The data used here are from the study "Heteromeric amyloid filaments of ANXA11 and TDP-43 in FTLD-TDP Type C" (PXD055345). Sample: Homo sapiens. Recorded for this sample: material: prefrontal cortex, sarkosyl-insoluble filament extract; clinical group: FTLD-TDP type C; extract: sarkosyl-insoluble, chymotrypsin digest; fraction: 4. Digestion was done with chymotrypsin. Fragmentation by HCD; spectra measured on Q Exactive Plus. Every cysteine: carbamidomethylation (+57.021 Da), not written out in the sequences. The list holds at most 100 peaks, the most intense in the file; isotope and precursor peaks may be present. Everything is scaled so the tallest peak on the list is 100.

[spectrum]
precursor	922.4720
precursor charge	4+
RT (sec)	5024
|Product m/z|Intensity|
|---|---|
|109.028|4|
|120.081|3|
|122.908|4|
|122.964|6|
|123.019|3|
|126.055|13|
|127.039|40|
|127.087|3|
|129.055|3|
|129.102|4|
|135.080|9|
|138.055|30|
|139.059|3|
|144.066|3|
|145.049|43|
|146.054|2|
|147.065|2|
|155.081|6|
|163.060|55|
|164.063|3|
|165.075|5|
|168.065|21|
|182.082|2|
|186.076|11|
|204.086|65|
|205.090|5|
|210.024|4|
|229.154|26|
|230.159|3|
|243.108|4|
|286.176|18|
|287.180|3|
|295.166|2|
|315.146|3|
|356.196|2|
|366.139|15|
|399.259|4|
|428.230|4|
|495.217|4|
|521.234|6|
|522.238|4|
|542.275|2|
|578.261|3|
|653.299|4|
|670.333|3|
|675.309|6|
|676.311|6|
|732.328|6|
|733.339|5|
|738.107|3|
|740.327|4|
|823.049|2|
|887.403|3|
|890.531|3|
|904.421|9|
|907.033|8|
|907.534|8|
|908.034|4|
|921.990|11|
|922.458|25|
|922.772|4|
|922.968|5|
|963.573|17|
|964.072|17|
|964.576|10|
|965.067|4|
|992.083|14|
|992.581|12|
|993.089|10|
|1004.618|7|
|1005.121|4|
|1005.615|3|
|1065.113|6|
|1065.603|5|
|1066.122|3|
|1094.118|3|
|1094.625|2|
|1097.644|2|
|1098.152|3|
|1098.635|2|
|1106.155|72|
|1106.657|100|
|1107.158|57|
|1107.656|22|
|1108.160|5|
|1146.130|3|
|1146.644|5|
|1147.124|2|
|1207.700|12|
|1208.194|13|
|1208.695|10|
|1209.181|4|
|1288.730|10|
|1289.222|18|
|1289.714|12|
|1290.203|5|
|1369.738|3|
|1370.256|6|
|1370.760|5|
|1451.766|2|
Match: unknown